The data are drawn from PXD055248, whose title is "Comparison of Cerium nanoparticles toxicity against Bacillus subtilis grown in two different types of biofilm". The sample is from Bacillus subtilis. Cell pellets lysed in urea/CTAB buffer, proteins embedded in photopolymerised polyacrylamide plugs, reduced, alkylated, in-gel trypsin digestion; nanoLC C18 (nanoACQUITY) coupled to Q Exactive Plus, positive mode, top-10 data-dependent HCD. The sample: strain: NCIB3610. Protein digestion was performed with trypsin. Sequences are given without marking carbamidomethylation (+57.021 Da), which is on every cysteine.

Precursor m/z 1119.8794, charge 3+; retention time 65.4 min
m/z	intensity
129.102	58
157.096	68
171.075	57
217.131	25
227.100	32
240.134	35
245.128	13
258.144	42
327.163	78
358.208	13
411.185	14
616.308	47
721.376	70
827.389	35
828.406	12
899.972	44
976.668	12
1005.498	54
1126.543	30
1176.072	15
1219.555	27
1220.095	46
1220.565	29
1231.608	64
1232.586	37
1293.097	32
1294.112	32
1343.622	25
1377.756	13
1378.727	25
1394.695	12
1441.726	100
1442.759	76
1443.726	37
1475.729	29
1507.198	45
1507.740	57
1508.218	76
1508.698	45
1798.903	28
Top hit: GVTSPETTFSTCFGSPFLPLPAHVYAEM[Oxidation]LGK
ID confidence: 90%
PTMs: oxidation on M28; Elemental formula: C153H229N35O46S2; Calculated monoisotopic mass: 3356.6097 Da; Error: +2.0 ppm; Share of listed intensity explained: 51%; Cleavages seen: 9 of 30
Fragment ions:
* 827.389 = y_7
* 1231.608 = y_11
* 616.308 = y_11 2+
* 1441.726 = y_13
* 721.376 = y_13 2+
* 899.972 = y_16 2+
* 1176.072 = y_21 2+
* 1343.622 = y_24 2+
* 1507.198 = y_27 2+
* 157.096 = b_2
* 258.144 = b_3
* 240.134 = b_3-H2O
* 327.163 = b_4-H2O
* 129.102 = a_2
* 217.131 = int(PF-CO)
* 227.100 = int(PE)
* 245.128 = int(PF)
* 358.208 = int(PFL)